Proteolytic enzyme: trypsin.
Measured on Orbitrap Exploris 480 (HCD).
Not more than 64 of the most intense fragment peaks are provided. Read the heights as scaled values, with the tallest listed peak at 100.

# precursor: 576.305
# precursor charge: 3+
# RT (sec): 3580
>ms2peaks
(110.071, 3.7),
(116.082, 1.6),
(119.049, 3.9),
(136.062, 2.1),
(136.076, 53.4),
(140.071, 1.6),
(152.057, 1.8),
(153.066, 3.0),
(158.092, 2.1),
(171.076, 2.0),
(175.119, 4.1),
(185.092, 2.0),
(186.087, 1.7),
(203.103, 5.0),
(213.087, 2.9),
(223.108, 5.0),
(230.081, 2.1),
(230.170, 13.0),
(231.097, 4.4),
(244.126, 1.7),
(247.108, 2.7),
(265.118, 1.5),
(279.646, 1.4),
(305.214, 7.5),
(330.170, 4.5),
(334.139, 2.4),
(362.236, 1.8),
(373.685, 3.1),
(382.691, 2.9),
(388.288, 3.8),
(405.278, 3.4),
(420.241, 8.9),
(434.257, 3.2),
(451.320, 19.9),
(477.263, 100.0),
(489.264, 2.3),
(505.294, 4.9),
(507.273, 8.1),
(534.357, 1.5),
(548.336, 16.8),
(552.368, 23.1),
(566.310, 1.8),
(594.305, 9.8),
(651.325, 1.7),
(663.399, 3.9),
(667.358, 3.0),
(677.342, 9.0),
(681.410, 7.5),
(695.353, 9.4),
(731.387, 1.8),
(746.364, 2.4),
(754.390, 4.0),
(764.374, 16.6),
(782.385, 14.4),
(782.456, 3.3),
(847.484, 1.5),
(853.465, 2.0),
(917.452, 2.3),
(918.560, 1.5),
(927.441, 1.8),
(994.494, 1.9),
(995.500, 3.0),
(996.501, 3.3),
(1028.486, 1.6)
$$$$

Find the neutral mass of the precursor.
The calculation (m/z − 1.00728) × 3 returns 1725.893 Da.

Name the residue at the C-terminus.
That is lysine (K).

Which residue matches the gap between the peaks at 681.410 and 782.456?
The peaks are 101.046 apart, matching threonine (T) with residue mass 101.048.

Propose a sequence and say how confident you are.
1) [TMTpro]-DSSTSYTETK[TMTpro], probability 99%

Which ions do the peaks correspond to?
451.32	y1
552.37	y2
681.41	y3
782.46	y4
420.24	b1
507.27	b2
594.31	b3
695.35	b4
782.39	b5
534.36	y2-H2O
663.40	y3-H2O
489.26	b2-H2O
677.34	b4-H2O
764.37	b5-H2O
927.44	b6-H2O
1028.49	b7-H2O
566.31	a3
667.36	a4
754.39	a5
203.10	int. TE-CO
213.09	int. TE-H2O
231.10	int. TE
247.11	int. YT-H2O
265.12	int. YT
136.08	imm. Y
305.21	whole tag

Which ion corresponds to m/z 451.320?
m/z 451.320, ion y1, the last residue (K), charge 1+.

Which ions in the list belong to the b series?
b1, b2, b3, b4 and b5.

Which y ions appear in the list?
y1, y2, y3 and y4.